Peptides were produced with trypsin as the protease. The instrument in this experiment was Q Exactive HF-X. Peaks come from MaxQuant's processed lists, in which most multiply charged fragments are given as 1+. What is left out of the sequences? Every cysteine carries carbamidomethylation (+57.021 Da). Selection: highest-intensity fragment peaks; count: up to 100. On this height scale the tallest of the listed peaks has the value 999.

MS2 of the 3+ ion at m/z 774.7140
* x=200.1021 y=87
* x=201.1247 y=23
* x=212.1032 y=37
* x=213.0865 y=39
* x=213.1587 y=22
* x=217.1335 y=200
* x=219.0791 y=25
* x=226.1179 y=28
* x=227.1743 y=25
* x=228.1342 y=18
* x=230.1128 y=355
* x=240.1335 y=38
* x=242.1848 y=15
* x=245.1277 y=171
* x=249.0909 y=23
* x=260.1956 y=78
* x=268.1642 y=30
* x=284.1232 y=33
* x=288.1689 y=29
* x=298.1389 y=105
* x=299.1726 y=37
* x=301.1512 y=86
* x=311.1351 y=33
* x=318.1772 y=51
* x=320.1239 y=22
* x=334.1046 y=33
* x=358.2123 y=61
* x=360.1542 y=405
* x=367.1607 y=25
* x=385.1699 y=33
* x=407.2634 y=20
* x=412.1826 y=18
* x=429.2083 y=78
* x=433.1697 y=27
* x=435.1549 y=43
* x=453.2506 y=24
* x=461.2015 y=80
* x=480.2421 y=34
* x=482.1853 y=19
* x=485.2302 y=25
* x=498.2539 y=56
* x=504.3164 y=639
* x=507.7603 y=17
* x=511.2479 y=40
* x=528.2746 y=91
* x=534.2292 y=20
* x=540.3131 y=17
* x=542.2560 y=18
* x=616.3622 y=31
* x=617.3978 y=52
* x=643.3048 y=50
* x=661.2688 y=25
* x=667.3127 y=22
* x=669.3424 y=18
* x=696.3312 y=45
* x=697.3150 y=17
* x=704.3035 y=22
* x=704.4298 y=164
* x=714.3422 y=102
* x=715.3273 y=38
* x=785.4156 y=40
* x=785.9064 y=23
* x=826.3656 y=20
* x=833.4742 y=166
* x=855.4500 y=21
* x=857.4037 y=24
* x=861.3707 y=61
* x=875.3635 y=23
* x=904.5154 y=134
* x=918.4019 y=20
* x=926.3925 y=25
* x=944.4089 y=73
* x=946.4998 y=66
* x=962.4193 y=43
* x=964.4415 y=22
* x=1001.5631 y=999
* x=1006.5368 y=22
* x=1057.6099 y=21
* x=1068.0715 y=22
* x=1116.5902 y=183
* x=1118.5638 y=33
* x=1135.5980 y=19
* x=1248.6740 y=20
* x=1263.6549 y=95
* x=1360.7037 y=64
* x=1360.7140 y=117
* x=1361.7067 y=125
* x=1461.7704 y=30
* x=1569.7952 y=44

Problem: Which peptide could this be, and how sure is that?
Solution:
1. TQAQVDAM[+15.9949]TPFDPAESLPFIK	99%

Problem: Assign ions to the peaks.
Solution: int. QA (200.1021) | int. SL (201.1247) | b2-H2O (212.1032) | b2-NH3 (213.0865) | int. PF-CO (217.1335) | int. AM[+15.9949] (219.0791) | int. QV (228.1342) | b2 (230.1128) | y2-H2O (242.1848) | int. PF (245.1277) | int. M[+15.9949]T (249.0909) | y2 (260.1956) | b3-NH3 (284.1232) | int. PAE (298.1389) | int. AQV (299.1726) | b3 (301.1512) | int. AM[+15.9949]T (320.1239) | int. DAM[+15.9949] (334.1046) | int. LPF (358.2123) | int. PFD (360.1542) | int. PAES (385.1699) | y3 (407.2634) | b4-NH3 (412.1826) | b4 (429.2083) | int. DAM[+15.9949]T (435.1549) | int. TPFD (461.2015) | int. PAESL (498.2539) | y4 (504.3164) | b5-NH3 (511.2479) | b5 (528.2746) | y5 (617.3978) | b6 (643.3048) | b7-H2O (696.3312) | b7-NH3 (697.3150) | y6 (704.4298) | b7 (714.3422) | y7 (833.4742) | b8 (861.3707) | y8 (904.5154) | b9-H2O (944.4089) | b9 (962.4193) | y9 (1001.5631) | y10 (1116.5902) | y11 (1263.6549) | y12 (1360.7140) | y12 isotope (1361.7067) | y13 (1461.7704)

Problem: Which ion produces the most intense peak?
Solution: The ion observed at m/z 1001.5631 is y9. It represents the last 9 residues (PAESLPFIK), charge 1+.

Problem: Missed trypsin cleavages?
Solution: None.

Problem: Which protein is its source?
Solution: Uroporphyrinogen decarboxylase (hemE, B1XIF6, Picosynechococcus sp.), residues 106 to 126.